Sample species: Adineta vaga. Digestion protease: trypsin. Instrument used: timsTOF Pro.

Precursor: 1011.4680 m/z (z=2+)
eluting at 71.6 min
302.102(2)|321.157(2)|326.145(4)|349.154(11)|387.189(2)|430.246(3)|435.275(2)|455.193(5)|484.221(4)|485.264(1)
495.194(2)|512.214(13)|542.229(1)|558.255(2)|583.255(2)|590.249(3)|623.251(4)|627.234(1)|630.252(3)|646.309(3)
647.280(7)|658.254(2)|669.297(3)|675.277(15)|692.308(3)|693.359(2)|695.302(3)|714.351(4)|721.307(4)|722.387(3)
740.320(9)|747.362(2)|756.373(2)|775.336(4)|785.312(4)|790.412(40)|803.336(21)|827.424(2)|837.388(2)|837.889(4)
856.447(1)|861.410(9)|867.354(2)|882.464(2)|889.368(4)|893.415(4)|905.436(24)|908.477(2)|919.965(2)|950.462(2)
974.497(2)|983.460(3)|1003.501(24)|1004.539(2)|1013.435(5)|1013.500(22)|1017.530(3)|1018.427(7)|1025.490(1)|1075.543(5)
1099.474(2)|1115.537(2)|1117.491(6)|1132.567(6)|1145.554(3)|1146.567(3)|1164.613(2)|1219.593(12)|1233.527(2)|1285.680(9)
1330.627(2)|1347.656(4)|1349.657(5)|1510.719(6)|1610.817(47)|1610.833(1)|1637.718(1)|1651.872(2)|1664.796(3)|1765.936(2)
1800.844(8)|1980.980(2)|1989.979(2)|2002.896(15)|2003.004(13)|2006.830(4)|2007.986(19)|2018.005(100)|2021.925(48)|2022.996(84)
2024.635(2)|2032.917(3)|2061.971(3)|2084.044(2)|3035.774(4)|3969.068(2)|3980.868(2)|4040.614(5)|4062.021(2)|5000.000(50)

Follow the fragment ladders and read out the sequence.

The uncharged mass of the precursor at m/z 1011.4680 (2+) is 2020.921 Da.

We read the y series from the C-terminus, starting from water plus a proton (19.018):
y ion 435.275: +416.257 = an unresolved gap
y ion 693.359: +258.084 = a gap consistent with E + E
y ion 790.412: +97.053 = P
y ion 905.436: +115.024 = D
y ion 1132.567: +227.131 = maybe A + R, or L/I + N, or Q + V; order not shown
y ion 1219.593: +87.026 = S
y ion 1347.656: +128.063 = Q
y ion 1510.719: +163.063 = Y
The last y ion falls 511.21 short of MH+, which corresponds to an unresolved gap

The b ladder begins at 1.007 (a proton) and is read from the N-terminus:
b ion 349.154: +348.147 = an unresolved gap
b ion 512.214: +163.060 = Y
b ion 675.277: +163.063 = Y
b ion 803.336: +128.059 = Q
b ion 1018.427: +215.091 = maybe N + T, or Q + S; order not shown
b ion 1117.491: +99.064 = V

b 1018.427 plus y 1132.567 differs from the neutral mass plus two protons by 128.06 = Q

That gives <gap 348.147>YYQSQVDP<gap 258.084><gap 416.257>; these steps do not settle the rest.

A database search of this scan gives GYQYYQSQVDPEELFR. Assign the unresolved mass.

GYQ accounts for the 348.147 gap (calc. 348.143).
EE accounts for the 258.084 gap (calc. 258.085).
LFR accounts for the 416.257 gap (calc. 416.254).
Total: 2020.917 Da calculated, 2020.921 Da from the precursor.

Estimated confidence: 99%
Fragment ions:
321.157	a3
349.154	b3
435.275	y3
455.193	internal YQY
484.221	a4
495.194	b4-NH3
512.214	b4
583.255	internal QYYQ
647.280	a5
658.254	b5-NH3
675.277	b5
693.359	y5
775.336	a6
790.412	y6
803.336	b6
837.388	y13++
905.436	y7
1018.427	b8
1099.474	b9-H2O
1115.537	y9-NH3
1117.491	b9
1132.567	y9
1219.593	y10
1330.627	y11-NH3
1347.656	y11
1510.719	y12
2021.925	parent